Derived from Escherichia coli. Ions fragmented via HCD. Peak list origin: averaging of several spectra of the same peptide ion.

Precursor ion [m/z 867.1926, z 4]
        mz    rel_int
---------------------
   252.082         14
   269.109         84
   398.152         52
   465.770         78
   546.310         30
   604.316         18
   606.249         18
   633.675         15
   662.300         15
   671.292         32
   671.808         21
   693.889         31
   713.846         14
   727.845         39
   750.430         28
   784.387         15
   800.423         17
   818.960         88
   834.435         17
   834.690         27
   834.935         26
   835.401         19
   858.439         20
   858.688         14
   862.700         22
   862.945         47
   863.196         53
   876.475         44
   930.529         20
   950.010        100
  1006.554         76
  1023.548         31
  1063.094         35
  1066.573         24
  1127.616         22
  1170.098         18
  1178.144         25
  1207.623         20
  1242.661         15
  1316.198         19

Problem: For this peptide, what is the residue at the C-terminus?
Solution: Arginine (R)

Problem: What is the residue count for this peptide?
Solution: 28 amino acid residues.

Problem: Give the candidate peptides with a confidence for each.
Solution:
1. MHEHATKFETEIIFDHINKVDLQNRPFR | 99%

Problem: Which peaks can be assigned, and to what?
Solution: 269.109 -> b2, 398.152 -> b3, 465.770 -> y7^2, 546.310 -> y13^3, 606.249 -> b5, 633.675 -> y15^3, 662.300 -> b11-18^2, 693.889 -> y11^2, 727.845 -> b12^2, 750.430 -> y12^2, 784.387 -> b13^2, 800.423 -> y6-17, 818.960 -> y13^2, 834.435 -> y27^4, 834.690 -> y27^4+i, 834.935 -> y27^4+2i, 835.401 -> b7, 862.700 -> precursor-18^4, 862.945 -> precursor-17^4, 863.196 -> precursor-17^4+i, 876.475 -> y14^2, 930.529 -> y7, 950.010 -> y15^2, 1006.554 -> y16^2, 1023.548 -> y25^3, 1063.094 -> y17^2, 1127.616 -> y18^2, 1178.144 -> y19^2, 1242.661 -> y20^2, 1316.198 -> y21^2